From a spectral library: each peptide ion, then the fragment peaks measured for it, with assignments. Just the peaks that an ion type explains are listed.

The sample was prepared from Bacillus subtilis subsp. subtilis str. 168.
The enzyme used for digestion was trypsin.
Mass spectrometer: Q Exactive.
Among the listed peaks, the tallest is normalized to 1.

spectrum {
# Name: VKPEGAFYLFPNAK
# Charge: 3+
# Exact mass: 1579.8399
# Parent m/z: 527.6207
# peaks
{102.056, 0.038} "imm(E)",
{120.081, 1.000} "imm(F)",
{129.103, 0.523} "y1-18",
{130.087, 0.147} "y1-17",
{136.076, 0.643} "imm(Y)",
{147.113, 0.222} "y1",
{200.140, 0.022} "y2-18",
{201.122, 0.030} "y2-17",
{212.103, 0.100} "internal PN",
{218.150, 0.070} "y2",
{227.103, 0.045} "internal PE",
{228.171, 0.026} "b2",
{233.166, 0.175} "internal LF-28",
{261.159, 0.050} "internal LF",
{283.142, 0.133} "internal PNA",
{284.123, 0.052} "internal PEG",
{332.195, 0.028} "y3",
{355.160, 0.059} "internal PEGA",
{412.218, 0.032} "y4-17",
{429.246, 0.569} "y4",
{502.228, 0.037} "internal PEGAF",
{576.315, 0.300} "y5",
{582.324, 0.025} "b6",
{689.398, 0.077} "y6",
{729.391, 0.062} "b7",
{892.459, 0.058} "b8"
}
Conf.: 99%